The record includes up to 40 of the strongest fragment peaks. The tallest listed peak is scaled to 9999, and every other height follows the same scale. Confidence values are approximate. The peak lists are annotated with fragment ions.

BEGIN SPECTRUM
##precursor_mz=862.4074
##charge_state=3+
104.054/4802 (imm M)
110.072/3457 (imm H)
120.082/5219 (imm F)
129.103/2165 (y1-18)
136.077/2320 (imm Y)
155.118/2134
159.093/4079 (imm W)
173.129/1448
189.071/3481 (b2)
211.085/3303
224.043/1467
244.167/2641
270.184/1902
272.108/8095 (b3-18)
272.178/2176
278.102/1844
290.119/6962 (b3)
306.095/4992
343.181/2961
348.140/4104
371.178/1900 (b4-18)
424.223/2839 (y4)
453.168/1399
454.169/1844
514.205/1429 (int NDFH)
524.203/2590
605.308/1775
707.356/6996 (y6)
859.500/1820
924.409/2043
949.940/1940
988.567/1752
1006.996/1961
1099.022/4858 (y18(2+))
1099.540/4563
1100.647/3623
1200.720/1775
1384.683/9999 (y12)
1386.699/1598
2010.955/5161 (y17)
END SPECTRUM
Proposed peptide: MGTVWINDFHPYFAQAPWGGYK
Est. probability: 90%
Modifications: none | Bonds covered: 7 of 21 | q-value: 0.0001 | Taxon: Bacillus subtilis | Residues the ladder does not order: M1-G2, I6-H10, P11-A16, P17-W18, G19-K22

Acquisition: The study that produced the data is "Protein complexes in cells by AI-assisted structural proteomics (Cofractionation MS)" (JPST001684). organism=Bacillus subtilis subsp. subtilis str. 168. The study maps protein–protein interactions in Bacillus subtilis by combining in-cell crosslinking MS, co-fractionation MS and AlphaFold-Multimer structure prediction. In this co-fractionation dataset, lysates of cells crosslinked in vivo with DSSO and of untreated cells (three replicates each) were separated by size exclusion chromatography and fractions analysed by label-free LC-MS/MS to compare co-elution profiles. Experimental condition: strain: 168. For digestion, trypsin was used. Measurements were performed with Q Exactive as the instrument.